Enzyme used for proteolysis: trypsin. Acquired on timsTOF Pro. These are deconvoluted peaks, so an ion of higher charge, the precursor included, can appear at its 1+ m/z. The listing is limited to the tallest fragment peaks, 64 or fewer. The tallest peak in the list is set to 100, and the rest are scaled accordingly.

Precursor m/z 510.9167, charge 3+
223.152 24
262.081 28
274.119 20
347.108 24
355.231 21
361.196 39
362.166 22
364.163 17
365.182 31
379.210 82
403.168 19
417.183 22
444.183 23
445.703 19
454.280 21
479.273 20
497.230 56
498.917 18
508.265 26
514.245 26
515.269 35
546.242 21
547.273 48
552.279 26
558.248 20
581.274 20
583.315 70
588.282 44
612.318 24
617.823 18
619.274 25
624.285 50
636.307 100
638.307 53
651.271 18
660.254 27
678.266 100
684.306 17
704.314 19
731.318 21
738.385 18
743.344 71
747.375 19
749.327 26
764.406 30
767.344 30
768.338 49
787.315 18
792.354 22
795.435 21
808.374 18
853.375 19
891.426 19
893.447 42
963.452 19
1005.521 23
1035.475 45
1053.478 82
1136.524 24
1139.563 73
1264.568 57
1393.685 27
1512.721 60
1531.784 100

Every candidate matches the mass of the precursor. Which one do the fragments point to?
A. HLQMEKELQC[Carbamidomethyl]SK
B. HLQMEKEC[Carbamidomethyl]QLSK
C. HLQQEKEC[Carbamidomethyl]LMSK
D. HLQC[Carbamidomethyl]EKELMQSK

C fits best. Looking at matched b and y ions, we get 2 for A, 2 for B, 9 for C and 2 for D.

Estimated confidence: confident, 99%
What each peak is: {"223.152": "a2", "361.196": "b3-H2O", "365.182": "y3", "379.210": "b3", "636.307": "b5", "638.307": "y5", "684.306": "b11-NH3^2", "747.375": "b6-NH3", "749.327": "y6-H2O", "764.406": "b6", "767.344": "y6", "893.447": "b7", "1035.475": "b8-H2O", "1053.478": "b8", "1393.685": "y11"}